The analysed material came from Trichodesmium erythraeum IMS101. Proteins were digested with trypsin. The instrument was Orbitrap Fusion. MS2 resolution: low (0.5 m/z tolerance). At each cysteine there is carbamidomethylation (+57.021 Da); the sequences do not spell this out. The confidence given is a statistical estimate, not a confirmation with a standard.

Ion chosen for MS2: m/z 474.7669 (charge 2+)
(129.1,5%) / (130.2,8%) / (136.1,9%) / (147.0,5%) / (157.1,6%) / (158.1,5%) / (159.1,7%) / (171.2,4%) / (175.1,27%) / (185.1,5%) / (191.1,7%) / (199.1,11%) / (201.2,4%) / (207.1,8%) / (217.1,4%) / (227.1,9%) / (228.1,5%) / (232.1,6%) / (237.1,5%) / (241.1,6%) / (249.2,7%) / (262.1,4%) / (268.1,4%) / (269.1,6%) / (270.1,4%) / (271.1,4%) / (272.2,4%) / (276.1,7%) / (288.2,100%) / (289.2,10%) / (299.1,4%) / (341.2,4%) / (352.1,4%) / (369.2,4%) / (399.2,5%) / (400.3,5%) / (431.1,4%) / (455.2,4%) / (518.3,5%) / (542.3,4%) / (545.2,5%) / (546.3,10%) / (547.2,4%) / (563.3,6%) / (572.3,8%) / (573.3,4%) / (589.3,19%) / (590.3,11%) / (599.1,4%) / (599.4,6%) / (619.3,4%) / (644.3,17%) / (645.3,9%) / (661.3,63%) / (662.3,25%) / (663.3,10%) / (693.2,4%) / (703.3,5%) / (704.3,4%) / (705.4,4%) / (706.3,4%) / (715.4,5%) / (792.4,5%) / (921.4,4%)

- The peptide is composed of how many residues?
  A total of 7 residues.

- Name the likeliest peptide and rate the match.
  - RELFDLR (confidence 99%)

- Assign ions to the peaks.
  175.1: y1; 288.2: y2; 792.4: y6; 399.2: b3; 546.3: b4; 661.3: b5; 157.1: y1-H2O; 271.1: y2-NH3; 268.1: b2-H2O; 269.1: b2-NH3; 644.3: b5-NH3; 129.1: a1; 518.3: a4; 547.2: b4 isotope; 645.3: b5-NH3 isotope; 662.3: b5 isotope